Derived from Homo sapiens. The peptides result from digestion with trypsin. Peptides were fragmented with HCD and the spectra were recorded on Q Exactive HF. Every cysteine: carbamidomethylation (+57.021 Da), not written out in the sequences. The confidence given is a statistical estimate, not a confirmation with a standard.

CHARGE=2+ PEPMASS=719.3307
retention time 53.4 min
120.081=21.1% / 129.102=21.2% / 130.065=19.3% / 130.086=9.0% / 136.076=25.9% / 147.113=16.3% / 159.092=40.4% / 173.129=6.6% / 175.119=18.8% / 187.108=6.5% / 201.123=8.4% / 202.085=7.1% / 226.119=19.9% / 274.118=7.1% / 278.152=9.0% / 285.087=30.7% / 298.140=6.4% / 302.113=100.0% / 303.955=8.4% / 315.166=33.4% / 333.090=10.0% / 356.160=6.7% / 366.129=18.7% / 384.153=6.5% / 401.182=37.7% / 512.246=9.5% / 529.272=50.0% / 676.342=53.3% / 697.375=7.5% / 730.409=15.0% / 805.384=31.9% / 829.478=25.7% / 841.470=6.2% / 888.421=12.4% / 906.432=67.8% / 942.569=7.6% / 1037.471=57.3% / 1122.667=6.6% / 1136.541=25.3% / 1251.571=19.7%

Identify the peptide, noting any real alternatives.
1. WDVMTEFPQER (prob. 99%)

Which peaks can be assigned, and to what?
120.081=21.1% F immonium / 129.102=21.2% unknown / 130.065=19.3% unknown / 130.086=9.0% unknown / 136.076=25.9% unknown / 147.113=16.3% unknown / 159.092=40.4% W immonium / 173.129=6.6% unknown / 175.119=18.8% y1+ / 187.108=6.5% unknown / 201.123=8.4% unknown / 202.085=7.1% unknown / 226.119=19.9% int PQ / 274.118=7.1% a2+ / 278.152=9.0% unknown / 285.087=30.7% unknown / 298.140=6.4% unknown / 302.113=100.0% b2+ / 303.955=8.4% unknown / 315.166=33.4% unknown / 333.090=10.0% unknown / 356.160=6.7% unknown / 366.129=18.7% unknown / 384.153=6.5% unknown / 401.182=37.7% b3+ / 512.246=9.5% y4-NH3+ / 529.272=50.0% y4+ / 676.342=53.3% y5+ / 697.375=7.5% unknown / 730.409=15.0% unknown / 805.384=31.9% y6+ / 829.478=25.7% unknown / 841.470=6.2% unknown / 888.421=12.4% y7-H2O+ / 906.432=67.8% y7+ / 942.569=7.6% unknown / 1037.471=57.3% y8+ / 1122.667=6.6% unknown / 1136.541=25.3% y9+ / 1251.571=19.7% y10+